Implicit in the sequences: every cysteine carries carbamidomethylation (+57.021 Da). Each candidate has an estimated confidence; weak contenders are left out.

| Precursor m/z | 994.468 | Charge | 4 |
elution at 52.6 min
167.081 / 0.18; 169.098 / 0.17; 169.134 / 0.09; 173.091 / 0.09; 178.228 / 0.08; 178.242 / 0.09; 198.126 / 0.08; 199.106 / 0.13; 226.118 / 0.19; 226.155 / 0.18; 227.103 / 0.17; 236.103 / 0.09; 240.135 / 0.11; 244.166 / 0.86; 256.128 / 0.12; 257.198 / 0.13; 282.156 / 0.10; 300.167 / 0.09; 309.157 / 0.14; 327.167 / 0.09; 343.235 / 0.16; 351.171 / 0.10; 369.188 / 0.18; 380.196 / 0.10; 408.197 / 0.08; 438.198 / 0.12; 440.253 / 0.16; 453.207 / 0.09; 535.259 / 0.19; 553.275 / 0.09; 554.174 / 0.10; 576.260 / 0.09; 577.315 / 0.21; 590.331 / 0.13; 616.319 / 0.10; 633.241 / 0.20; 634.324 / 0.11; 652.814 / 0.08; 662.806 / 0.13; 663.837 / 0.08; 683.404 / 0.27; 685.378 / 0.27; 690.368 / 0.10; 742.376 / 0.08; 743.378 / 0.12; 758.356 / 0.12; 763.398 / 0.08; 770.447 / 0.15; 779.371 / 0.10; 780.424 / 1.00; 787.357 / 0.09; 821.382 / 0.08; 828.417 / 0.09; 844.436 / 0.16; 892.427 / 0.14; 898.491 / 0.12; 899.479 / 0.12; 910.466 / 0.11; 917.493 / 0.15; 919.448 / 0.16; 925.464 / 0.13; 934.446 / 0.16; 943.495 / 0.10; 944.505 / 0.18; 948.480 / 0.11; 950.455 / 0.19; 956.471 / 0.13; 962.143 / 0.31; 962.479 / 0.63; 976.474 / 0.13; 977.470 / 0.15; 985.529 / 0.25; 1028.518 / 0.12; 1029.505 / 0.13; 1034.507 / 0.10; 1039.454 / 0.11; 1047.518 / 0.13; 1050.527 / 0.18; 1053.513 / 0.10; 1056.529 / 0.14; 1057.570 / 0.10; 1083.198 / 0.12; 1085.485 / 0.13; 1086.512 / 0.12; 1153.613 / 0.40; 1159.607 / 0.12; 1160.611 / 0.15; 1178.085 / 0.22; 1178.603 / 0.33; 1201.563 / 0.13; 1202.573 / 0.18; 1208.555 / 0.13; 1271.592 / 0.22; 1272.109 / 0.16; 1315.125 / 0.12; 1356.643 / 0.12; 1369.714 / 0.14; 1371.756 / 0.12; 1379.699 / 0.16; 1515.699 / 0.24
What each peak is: y2+ +PK 244.166, y7+ 683.404, y8+ +S 770.447, y10+ +GA 898.491, y11+ +S 985.529, y13+ +PA 1153.613, y13++ 577.315, y15+ +PE 1379.699, y15++ 690.368, b3+ +GNK 300.167, y2-H2O+ 226.155, b3-H2O+ 282.156, b4-H3PO4+ 369.188, b6-H3PO4+ 553.275, b6-H2O+ 633.241, b9-H3PO4+ 844.436, PGA internal 226.118, PAA internal 240.135, PAS internal 256.128, PGAT internal 327.167, PGATI internal 440.253
Interpretation: GNKS[Phospho]PSPPPDGS[Phospho]PAATPEIRVNHEPEPASGASPGATIPK
Reliability: very low, 30%
Next best: GNKS[Phospho]PSPPPDGSPAAT[Phospho]PEIRVNHEPEPASGASPGATIPK (very low, 20%); GNKSPSPPPDGS[Phospho]PAAT[Phospho]PEIRVNHEPEPASGASPGATIPK (very low, 20%); GNKS[Phospho]PS[Phospho]PPPDGSPAATPEIRVNHEPEPASGASPGATIPK (very low, 5%); anything else (very low, 25%)

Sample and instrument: Sampled organism(s): Mus musculus. Experimental condition: strain: C57; material: sensorimotor cortex homogenate; treatment: monomeric alpha-synuclein (control); time: 3 months post-injection; extract: phosphopeptide enrichment (PolyMAC). Digestion protease: trypsin. The instrument was Orbitrap Fusion Lumos, and the fragmentation method was HCD.